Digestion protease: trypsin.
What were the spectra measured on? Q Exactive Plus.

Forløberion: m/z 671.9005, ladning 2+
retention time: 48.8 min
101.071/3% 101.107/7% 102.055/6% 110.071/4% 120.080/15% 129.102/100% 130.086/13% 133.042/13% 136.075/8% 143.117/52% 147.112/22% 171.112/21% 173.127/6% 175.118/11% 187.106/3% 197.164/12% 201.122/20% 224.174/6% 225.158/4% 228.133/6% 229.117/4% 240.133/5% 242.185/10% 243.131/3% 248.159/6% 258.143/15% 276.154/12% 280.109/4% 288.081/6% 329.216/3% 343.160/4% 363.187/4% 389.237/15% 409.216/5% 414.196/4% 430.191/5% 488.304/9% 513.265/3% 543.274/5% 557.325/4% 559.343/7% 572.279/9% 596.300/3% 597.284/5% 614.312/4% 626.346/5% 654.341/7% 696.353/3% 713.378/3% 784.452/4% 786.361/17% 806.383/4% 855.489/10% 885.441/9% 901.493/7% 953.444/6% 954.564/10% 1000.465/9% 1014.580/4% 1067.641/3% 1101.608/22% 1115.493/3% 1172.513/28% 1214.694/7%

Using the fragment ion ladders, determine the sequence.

With a charge of 2+, the precursor at m/z 671.9005 amounts to 1341.786 Da as a neutral molecule.

The y ladder begins at 19.018 (water plus a proton) and is read from the C-terminus:
y1 147.112: +128.094 = K
y2 276.154: +129.042 = E
y3 389.237: +113.083 = L/I
y4 488.304: +99.067 = V
y5 559.343: +71.039 = A
y ion 901.493: +342.150 = an open gap
y ion 1014.580: +113.087 = L/I
y ion 1101.608: +87.028 = S
y ion 1214.694: +113.086 = L/I
Mass difference, last y ion to MH+: 128.10 = K

The b series goes from the N-terminus, and its starting value is a proton (1.007):
b2 242.185: +241.178 = a gap (could be K + L/I, in either order)
b3 329.216: +87.031 = S
b5 557.325: +228.109 = a gap (could be D + L/I, or E + V, or M + P, in either order)
b7 784.452: +227.127 = a gap (could be A + R, or L/I + N, or Q + V, in either order)
b8 855.489: +71.037 = A
b9 954.564: +99.075 = V
b10 1067.641: +113.077 = L/I
Mass difference, last b ion to MH+ minus H2O: 257.14 = a gap (could be E + K, or R + T, in either order)

From b 557.325, y 901.493 and the neutral mass: 115.02 = D

Result: KLSLD<227.127>AVLEK, incomplete where a mass is shown. I and L are not distinguished.

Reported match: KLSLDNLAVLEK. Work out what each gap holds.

- NL: calculated 227.127, observed 227.127
Peptide mass: 1341.787 Da (calculated).

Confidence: secure
Matched peaks:
- a1, 101.107
- imm. E, 102.055
- y1-18, 129.102
- y1-17, 130.086
- y1, 147.112
- b2-18, 224.174
- b2-17, 225.158
- b2, 242.185
- y2-18, 258.143
- y2, 276.154
- b3, 329.216
- y3, 389.237
- int. DNLA, 414.196
- int. SLDN, 430.191
- y4, 488.304
- b5, 557.325
- y5, 559.343
- b6-17, 654.341
- b7, 784.452
- b8, 855.489
- y8, 901.493
- b9, 954.564
- y9, 1014.580
- b10, 1067.641
- y10, 1101.608
- y11, 1214.694
Further peaks fit a co-eluting peptide: AVGDDVDVYSFR, 2+, precursor 671.82. Ions: b2 171.112, y1 175.118, b3 228.133, b4 343.160, y3 409.216, y4 572.279, y7 885.441, y8 1000.465, y9 1115.493, y10 1172.513